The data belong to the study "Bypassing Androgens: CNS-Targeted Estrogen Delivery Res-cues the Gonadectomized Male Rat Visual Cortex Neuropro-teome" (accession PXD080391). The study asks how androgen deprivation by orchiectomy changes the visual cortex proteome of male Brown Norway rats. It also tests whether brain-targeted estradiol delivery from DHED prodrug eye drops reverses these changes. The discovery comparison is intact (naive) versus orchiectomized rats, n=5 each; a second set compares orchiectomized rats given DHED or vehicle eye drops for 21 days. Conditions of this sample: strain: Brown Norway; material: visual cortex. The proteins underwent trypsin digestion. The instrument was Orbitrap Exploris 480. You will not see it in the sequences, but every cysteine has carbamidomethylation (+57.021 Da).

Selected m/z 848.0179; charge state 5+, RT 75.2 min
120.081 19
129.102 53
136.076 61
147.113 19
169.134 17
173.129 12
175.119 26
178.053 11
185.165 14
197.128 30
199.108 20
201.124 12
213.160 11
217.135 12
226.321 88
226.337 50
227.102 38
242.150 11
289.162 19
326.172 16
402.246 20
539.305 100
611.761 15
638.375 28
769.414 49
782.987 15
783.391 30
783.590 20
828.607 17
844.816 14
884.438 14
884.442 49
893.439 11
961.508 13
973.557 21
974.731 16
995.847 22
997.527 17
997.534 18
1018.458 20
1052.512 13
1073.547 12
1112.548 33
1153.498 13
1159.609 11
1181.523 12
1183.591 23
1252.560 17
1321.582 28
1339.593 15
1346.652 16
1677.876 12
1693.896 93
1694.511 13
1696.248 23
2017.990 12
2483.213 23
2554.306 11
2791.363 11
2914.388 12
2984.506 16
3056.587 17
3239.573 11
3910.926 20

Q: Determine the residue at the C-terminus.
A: Arginine, R.

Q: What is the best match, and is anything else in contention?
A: VPEPNNHTEYASIETGKLPRPEDTLTYADLDMVHLNR
Probability correct: 99%

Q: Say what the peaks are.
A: 136.076 immonium Y; 169.134 a2; 173.129 internal SI-CO; 175.119 y1; 197.128 b2; 199.108 internal PE-CO; 201.124 internal SI; 227.102 internal PE; 289.162 y2; 326.172 b3; 402.246 y3; 539.305 y4; 638.375 y5; 769.414 y6; 782.987 y34^5; 884.442 y7; 997.527 y8; 1018.458 b9; 1073.547 y28^3; 1112.548 y9; 1181.523 b10; 1183.591 y10; 1252.560 b11; 1321.582 b12-H2O; 1339.593 b12; 1346.652 y11; 2554.306 y22; 2984.506 y26; 3239.573 b29; 3910.926 y34